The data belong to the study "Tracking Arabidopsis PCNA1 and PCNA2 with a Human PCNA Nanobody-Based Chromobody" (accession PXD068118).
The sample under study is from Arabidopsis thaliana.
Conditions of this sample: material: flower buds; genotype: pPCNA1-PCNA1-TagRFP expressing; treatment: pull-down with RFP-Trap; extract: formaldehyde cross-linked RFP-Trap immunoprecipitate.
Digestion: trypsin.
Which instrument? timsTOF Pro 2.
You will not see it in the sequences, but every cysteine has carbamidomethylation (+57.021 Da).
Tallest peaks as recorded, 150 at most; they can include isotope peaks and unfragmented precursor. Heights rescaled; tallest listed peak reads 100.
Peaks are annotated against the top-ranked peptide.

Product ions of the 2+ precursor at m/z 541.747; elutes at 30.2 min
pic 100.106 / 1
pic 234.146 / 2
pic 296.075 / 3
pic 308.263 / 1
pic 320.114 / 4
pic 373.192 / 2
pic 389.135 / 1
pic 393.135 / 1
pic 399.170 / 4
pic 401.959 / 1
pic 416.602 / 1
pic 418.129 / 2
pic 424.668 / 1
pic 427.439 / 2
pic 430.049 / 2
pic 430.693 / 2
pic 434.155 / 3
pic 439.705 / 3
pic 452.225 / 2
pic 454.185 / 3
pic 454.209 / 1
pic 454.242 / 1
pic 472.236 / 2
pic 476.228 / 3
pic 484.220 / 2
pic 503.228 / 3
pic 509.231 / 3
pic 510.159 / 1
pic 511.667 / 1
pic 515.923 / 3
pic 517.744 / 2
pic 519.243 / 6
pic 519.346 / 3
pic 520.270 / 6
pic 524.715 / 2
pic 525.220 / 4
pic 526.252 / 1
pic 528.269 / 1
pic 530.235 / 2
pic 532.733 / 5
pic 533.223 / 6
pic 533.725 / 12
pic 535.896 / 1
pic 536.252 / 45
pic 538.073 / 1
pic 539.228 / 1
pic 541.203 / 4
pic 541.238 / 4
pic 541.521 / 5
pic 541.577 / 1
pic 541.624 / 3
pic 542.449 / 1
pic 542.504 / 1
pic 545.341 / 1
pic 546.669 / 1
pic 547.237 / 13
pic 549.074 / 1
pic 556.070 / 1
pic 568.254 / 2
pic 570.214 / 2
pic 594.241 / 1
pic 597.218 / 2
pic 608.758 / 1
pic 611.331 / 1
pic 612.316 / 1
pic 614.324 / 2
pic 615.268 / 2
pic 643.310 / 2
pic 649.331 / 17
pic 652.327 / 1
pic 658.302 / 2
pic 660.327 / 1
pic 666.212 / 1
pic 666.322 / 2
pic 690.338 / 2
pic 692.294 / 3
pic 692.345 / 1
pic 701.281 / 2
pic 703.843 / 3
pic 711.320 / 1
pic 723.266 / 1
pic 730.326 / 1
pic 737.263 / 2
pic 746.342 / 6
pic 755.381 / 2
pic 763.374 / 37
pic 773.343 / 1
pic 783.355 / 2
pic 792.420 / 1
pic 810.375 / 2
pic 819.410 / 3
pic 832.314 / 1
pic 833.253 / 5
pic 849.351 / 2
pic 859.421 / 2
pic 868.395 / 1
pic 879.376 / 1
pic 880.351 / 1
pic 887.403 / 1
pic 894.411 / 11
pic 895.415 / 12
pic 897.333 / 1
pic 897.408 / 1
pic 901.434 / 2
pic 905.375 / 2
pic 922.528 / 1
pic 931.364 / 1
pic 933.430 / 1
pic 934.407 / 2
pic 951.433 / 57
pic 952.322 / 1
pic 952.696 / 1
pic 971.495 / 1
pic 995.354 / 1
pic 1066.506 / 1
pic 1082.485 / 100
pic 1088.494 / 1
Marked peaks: 234.146: y2 +SK; 536.252: y5 +GNM; 649.331: y6 +L; 763.374: y7 +N; 894.411: y8 +M; 951.433: y9 +G; 476.228: y9^2; 320.114: b3 +MGM; 434.155: b4 +N; 547.237: b5 +L; 849.351: b8 +GNM; 746.342: y7-17; 373.192: y7-18^2; 933.430: y9-18; 934.407: y9-17; 701.281: b7-17; 832.314: b8-17; 519.243: a5; 532.733: p-18^2; 533.223: p-17^2; 1082.485: p; 895.415: y8 isotope
Interpretation: MGMNLGNMSK (near certain)
Calculated monoisotopic mass: 1081.4719 Da
Intensity explained: 66%
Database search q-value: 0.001
Specificity: one end was not made by the enzyme